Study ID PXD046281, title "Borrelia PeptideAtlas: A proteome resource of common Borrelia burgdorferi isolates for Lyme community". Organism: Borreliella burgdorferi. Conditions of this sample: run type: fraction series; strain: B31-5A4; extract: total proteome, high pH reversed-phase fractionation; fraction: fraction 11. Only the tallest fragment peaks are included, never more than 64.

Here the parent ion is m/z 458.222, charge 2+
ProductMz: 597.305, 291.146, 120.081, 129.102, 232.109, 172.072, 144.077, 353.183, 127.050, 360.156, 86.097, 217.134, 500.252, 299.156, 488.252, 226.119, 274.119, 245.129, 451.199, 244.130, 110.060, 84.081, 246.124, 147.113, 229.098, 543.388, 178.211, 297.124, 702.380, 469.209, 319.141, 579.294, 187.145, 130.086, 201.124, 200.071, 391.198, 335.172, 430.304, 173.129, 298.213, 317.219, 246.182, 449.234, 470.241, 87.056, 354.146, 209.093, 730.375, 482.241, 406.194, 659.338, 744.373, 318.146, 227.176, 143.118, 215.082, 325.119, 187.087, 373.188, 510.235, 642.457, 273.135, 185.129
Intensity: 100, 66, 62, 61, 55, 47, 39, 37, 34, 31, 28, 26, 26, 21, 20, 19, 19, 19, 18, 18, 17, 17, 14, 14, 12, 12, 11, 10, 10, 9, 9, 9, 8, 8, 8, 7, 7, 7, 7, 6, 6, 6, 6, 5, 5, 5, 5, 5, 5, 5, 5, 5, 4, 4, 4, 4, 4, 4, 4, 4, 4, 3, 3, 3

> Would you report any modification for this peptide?
Yes, record phosphorylation on S4.

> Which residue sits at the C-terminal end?
Residue: lysine (K).

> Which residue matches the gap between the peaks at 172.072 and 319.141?
They sit 147.069 apart, and that matches phenylalanine (F) (residue mass 147.068).

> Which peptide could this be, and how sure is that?
1) GNFS(ph)IGIK (0.99)

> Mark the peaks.
- 84.081: Imm-K-NH3
- 86.097: Imm-L/I
- 87.056: Imm-N
- 120.081: Imm-F
- 129.102: y1-H2O+
- 130.086: y1-NH3+
- 144.077: a2+
- 147.113: y1+
- 172.072: b2+
- 291.146: a3+
- 299.156: y5++
- 317.219: y3+
- 319.141: b3+
- 430.304: y4+
- 451.199: int S(ph)IGI
- 579.294: y5-H2O+
- 597.305: y5+
- 744.373: y6+

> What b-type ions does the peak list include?
b2 and b3.

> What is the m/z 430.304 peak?
That peak, m/z 430.304, is y4+: the last 4 residues (IGIK), charge 1+.

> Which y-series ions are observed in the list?
y1, y3, y4, y5 and y6.